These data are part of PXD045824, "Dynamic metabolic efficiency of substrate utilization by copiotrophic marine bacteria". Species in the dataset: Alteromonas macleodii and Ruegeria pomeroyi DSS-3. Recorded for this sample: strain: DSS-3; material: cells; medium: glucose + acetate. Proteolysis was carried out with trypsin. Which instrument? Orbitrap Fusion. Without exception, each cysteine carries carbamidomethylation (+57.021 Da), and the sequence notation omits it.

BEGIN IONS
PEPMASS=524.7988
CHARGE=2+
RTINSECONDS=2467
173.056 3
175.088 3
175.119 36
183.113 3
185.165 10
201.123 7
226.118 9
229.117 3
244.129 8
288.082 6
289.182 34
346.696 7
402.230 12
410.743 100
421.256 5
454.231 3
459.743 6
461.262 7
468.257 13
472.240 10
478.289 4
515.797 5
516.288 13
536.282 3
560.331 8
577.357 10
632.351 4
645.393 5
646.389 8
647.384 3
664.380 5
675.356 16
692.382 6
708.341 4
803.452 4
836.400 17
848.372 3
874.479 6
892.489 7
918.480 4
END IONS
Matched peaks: 175.119 = y_1, 478.289 = y_3, 577.357 = y_4, 289.182 = y_4^2, 692.382 = y_5, 346.696 = y_5^2, 410.743 = y_6^2, 468.257 = y_7^2, 229.117 = b_2, 472.240 = b_4, 874.479 = b_7, 461.262 = y_3-NH3, 560.331 = y_4-NH3, 675.356 = y_5-NH3, 803.452 = y_6-NH3, 402.230 = y_6-NH3^2, 918.480 = y_7-NH3, 459.743 = y_7-NH3^2, 454.231 = b_4-H2O, 201.123 = a_2, 515.797 = parent-H2O^2, 516.288 = parent-NH3^2, 244.129 = int(DK)
Ranked matches: {"LDKDVFRR": "99%"}
Formula: C46H77N15O13
Theoretical neutral mass: 1047.5825 Da
Precursor error: +0.5 ppm
Share of listed intensity explained: 77%
Precursor neutral mass: 1047.583 Da
Residues the ladder does not order: F6-R7